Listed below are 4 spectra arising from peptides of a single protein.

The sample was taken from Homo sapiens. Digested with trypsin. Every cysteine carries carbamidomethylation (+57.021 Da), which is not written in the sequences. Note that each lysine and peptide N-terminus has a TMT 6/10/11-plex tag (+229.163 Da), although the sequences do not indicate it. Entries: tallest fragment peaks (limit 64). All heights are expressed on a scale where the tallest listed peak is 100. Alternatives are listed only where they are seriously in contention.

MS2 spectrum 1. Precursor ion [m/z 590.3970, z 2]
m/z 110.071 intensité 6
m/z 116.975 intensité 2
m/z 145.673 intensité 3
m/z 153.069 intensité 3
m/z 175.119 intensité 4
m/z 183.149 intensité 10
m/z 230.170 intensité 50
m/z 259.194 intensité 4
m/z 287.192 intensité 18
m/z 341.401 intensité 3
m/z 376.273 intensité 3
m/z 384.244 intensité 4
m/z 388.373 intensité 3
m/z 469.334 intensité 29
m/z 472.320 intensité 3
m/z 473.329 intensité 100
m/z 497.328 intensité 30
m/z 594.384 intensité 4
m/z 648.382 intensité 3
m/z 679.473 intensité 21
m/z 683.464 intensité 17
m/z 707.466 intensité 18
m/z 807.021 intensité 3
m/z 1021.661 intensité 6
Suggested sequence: GPLPIPK
ID confidence: 99%
Fragment ions:
m/z 110.071 intensité 6 none
m/z 116.975 intensité 2 none
m/z 145.673 intensité 3 none
m/z 153.069 intensité 3 none
m/z 175.119 intensité 4 none
m/z 183.149 intensité 10 none
m/z 230.170 intensité 50 whole tag
m/z 259.194 intensité 4 a1
m/z 287.192 intensité 18 b1
m/z 341.401 intensité 3 none
m/z 376.273 intensité 3 y1
m/z 384.244 intensité 4 b2
m/z 388.373 intensité 3 none
m/z 469.334 intensité 29 a3
m/z 472.320 intensité 3 none
m/z 473.329 intensité 100 y2
m/z 497.328 intensité 30 b3
m/z 594.384 intensité 4 b4
m/z 648.382 intensité 3 none
m/z 679.473 intensité 21 a5
m/z 683.464 intensité 17 y4
m/z 707.466 intensité 18 b5
m/z 807.021 intensité 3 none
m/z 1021.661 intensité 6 none

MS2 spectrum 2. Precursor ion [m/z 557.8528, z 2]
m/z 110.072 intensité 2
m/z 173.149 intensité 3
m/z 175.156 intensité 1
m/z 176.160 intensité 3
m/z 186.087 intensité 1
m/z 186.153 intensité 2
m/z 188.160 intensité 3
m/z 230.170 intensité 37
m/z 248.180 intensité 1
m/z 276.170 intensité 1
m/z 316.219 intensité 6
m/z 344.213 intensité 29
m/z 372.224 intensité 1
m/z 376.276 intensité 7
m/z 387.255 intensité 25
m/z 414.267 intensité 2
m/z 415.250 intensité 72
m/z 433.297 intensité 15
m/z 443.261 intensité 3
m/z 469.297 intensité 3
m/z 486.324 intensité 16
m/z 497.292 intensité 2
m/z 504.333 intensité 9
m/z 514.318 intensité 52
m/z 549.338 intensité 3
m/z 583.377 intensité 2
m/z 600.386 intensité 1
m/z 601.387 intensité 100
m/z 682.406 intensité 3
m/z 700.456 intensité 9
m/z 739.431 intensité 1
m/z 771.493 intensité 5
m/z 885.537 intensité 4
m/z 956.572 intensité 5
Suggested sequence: NAVPAGK
ID confidence: 99%
Fragment ions:
m/z 110.072 intensité 2 none
m/z 173.149 intensité 3 none
m/z 175.156 intensité 1 none
m/z 176.160 intensité 3 none
m/z 186.087 intensité 1 none
m/z 186.153 intensité 2 none
m/z 188.160 intensité 3 none
m/z 230.170 intensité 37 whole tag
m/z 248.180 intensité 1 none
m/z 276.170 intensité 1 none
m/z 316.219 intensité 6 a1
m/z 344.213 intensité 29 b1
m/z 372.224 intensité 1 none
m/z 376.276 intensité 7 y1
m/z 387.255 intensité 25 a2
m/z 414.267 intensité 2 none
m/z 415.250 intensité 72 b2
m/z 433.297 intensité 15 y2
m/z 443.261 intensité 3 none
m/z 469.297 intensité 3 none
m/z 486.324 intensité 16 a3
m/z 497.292 intensité 2 b3-NH3
m/z 504.333 intensité 9 y3
m/z 514.318 intensité 52 b3
m/z 549.338 intensité 3 precursor-NH3^2
m/z 583.377 intensité 2 y4-H2O
m/z 600.386 intensité 1 none
m/z 601.387 intensité 100 y4
m/z 682.406 intensité 3 b5
m/z 700.456 intensité 9 y5
m/z 739.431 intensité 1 b6
m/z 771.493 intensité 5 y6
m/z 885.537 intensité 4 none
m/z 956.572 intensité 5 none

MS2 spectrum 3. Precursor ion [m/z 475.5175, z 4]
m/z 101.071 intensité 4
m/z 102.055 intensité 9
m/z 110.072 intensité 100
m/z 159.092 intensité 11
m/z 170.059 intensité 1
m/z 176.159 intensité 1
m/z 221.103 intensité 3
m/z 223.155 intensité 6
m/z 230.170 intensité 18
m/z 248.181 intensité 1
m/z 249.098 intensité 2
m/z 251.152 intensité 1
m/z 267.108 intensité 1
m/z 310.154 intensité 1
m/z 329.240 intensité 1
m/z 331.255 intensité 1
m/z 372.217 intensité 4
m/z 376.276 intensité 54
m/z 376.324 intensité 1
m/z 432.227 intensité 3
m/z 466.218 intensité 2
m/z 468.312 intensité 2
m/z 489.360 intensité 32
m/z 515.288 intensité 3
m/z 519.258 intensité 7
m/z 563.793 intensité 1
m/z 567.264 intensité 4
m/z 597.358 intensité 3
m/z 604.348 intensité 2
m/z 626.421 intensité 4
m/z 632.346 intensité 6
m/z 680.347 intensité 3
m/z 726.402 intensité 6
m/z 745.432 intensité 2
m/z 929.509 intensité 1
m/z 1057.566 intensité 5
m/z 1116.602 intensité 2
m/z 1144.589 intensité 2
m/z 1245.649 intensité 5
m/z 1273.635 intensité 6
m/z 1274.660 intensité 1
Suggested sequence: VREEWQSEHIK
ID confidence: 99%
Fragment ions:
m/z 101.071 intensité 4 immonium Q
m/z 102.055 intensité 9 immonium E
m/z 110.072 intensité 100 immonium H
m/z 159.092 intensité 11 immonium W
m/z 170.059 intensité 1 none
m/z 176.159 intensité 1 none
m/z 221.103 intensité 3 none
m/z 223.155 intensité 6 int(HI-CO)
m/z 230.170 intensité 18 whole tag
m/z 248.181 intensité 1 none
m/z 249.098 intensité 2 int(EH-H2O)
m/z 251.152 intensité 1 int(HI)
m/z 267.108 intensité 1 int(EH)
m/z 310.154 intensité 1 none
m/z 329.240 intensité 1 b1
m/z 331.255 intensité 1 none
m/z 372.217 intensité 4 b4^2
m/z 376.276 intensité 54 y1
m/z 376.324 intensité 1 none
m/z 432.227 intensité 3 none
m/z 466.218 intensité 2 none
m/z 468.312 intensité 2 b2-NH3
m/z 489.360 intensité 32 y2
m/z 515.288 intensité 3 none
m/z 519.258 intensité 7 none
m/z 563.793 intensité 1 b7-H2O^2
m/z 567.264 intensité 4 none
m/z 597.358 intensité 3 b3-NH3
m/z 604.348 intensité 2 none
m/z 626.421 intensité 4 y3
m/z 632.346 intensité 6 none
m/z 680.347 intensité 3 none
m/z 726.402 intensité 6 b4-NH3
m/z 745.432 intensité 2 none
m/z 929.509 intensité 1 b5
m/z 1057.566 intensité 5 b6
m/z 1116.602 intensité 2 a7
m/z 1144.589 intensité 2 b7
m/z 1245.649 intensité 5 a8
m/z 1273.635 intensité 6 b8
m/z 1274.660 intensité 1 none

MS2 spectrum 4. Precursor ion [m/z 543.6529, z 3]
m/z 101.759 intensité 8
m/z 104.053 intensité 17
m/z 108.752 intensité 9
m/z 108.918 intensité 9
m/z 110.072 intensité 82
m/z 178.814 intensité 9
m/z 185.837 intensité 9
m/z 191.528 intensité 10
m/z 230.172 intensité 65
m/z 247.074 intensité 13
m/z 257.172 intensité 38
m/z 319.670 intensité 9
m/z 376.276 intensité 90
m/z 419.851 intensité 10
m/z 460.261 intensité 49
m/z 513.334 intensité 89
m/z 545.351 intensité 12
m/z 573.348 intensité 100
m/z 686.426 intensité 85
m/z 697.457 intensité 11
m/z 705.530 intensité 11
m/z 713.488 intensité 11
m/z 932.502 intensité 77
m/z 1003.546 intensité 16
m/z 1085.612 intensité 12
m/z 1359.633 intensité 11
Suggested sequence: TELIMDAIHK
ID confidence: 99%
Fragment ions:
m/z 101.759 intensité 8 none
m/z 104.053 intensité 17 immonium M
m/z 108.752 intensité 9 none
m/z 108.918 intensité 9 none
m/z 110.072 intensité 82 immonium H
m/z 178.814 intensité 9 none
m/z 185.837 intensité 9 none
m/z 191.528 intensité 10 none
m/z 230.172 intensité 65 whole tag
m/z 247.074 intensité 13 int(MD)
m/z 257.172 intensité 38 y2^2
m/z 319.670 intensité 9 none
m/z 376.276 intensité 90 y1
m/z 419.851 intensité 10 none
m/z 460.261 intensité 49 b2
m/z 513.334 intensité 89 y2
m/z 545.351 intensité 12 a3
m/z 573.348 intensité 100 b3
m/z 686.426 intensité 85 b4
m/z 697.457 intensité 11 y4
m/z 705.530 intensité 11 none
m/z 713.488 intensité 11 none
m/z 932.502 intensité 77 b6
m/z 1003.546 intensité 16 b7
m/z 1085.612 intensité 12 none
m/z 1359.633 intensité 11 none

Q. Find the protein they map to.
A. Proline-serine-threonine phosphatase-interacting protein 2 (PSTPIP2, Q9H939).

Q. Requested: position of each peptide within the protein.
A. TELIMDAIHK (119-128), VREEWQSEHIK (201-211), NAVPAGK (293-299), GPLPIPK (309-315).

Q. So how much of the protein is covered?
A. 35 of 334 residues; coverage 10%.